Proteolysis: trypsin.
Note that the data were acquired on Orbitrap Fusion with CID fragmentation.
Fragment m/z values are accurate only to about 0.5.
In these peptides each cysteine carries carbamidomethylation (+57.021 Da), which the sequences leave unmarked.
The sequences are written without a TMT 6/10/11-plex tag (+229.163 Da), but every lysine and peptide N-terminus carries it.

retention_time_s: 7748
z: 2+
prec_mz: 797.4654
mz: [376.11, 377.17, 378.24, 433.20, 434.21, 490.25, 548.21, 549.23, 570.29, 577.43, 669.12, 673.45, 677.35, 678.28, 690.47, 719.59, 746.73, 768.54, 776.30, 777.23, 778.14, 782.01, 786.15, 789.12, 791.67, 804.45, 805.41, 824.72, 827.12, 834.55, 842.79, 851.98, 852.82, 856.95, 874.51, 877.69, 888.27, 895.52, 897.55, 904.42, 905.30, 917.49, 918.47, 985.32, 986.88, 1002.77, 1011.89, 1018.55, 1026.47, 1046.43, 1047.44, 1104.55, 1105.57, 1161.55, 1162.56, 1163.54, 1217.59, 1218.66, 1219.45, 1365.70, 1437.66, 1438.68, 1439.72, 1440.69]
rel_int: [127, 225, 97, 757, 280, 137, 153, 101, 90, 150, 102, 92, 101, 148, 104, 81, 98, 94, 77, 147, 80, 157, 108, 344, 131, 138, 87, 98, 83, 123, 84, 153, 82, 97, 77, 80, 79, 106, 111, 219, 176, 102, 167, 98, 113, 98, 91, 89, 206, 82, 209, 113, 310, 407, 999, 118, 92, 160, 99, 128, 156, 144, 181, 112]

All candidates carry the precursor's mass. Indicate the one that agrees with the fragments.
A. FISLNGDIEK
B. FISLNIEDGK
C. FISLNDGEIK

(B)
Matched fragment ions of the b and y series: 10 for A, 16 for B and 11 for C.

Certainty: confident, 99%
Annotated peaks:
y2 433.20
b8 1161.55
y2 13C 434.21
b1 377.17
y6 904.42
b9 1218.66
y3 548.21
b3 577.43
b5 804.45
b2 490.25
y1 376.11
y8 1104.55
b4 690.47
b6 917.49
y4 677.35
y9 1217.59
a7 1018.55
b5 13C 805.41
b7 1046.43
a5 776.30